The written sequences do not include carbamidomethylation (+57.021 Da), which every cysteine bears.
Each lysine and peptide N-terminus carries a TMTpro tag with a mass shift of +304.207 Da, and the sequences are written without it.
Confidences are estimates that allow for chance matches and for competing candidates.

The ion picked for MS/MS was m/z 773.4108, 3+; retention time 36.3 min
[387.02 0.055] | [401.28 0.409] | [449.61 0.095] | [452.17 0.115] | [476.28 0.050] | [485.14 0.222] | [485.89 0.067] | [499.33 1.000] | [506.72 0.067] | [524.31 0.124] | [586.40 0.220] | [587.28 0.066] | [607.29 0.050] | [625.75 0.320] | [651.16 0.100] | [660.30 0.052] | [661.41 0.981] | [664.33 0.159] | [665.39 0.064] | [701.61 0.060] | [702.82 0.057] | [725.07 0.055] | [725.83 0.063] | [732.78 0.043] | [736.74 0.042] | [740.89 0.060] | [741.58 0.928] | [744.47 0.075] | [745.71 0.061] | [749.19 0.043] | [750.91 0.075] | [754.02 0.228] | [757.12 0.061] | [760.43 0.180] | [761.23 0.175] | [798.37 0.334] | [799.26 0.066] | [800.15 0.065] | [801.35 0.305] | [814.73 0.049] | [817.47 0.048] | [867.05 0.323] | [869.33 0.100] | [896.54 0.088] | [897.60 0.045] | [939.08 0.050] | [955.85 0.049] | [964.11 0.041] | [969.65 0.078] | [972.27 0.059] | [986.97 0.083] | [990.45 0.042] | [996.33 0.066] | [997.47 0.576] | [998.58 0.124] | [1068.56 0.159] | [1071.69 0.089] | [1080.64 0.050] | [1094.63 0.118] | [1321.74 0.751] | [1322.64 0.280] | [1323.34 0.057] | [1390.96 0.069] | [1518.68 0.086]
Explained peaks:
m/z 499.33: y5
m/z 586.40: y6
m/z 798.37: y8
m/z 869.33: y9
m/z 997.47: y10
m/z 1068.56: y11
m/z 607.29: b4
m/z 664.33: b5
m/z 801.35: b6
m/z 401.28: b6^2+
m/z 449.61: b7^2+
m/z 1094.63: b9
m/z 625.75: b11^2+
m/z 867.05: b16^2+
m/z 661.41: y14^2+ or b12^2+
m/z 1321.74: y14 or b12
m/z 587.28: y6 iso1
m/z 665.39: b5 iso1
m/z 799.26: y8 iso1
m/z 998.58: y10 iso1
ID: GSGTGHPVPGVAQAPDSPAGVR [firm]
Elemental formula: C93[13C]7H161N29[15N]2O32
Monoisotopic mass: 2317.2099 Da
Precursor error: +0.3 ppm
Source protein: Beta-1-syntrophin (Sntb1, Q99L88)
Species: Mus musculus
Precursor neutral mass: 2317.211 Da
Residues whose order the peaks leave open: G1-T4, V8-P9, G10-V11, P15-D16, P18-R22

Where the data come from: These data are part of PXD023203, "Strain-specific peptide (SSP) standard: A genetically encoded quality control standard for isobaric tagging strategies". The biological material was derived from Mus musculus. Recorded for this sample: material: liver; mixed channels: liver from 8 mouse strains (129S1/SvImJ, A/J, C57BL/6J, CAST/EiJ, NOD/ShiLtJ, NZO/HlLtJ, PWK/PhJ, WSB/EiJ). Enzymatic digestion was performed using trypsin. MS/MS on Orbitrap Eclipse, fragmentation by CID. The fragment scans are low resolution (about ±0.5 m/z).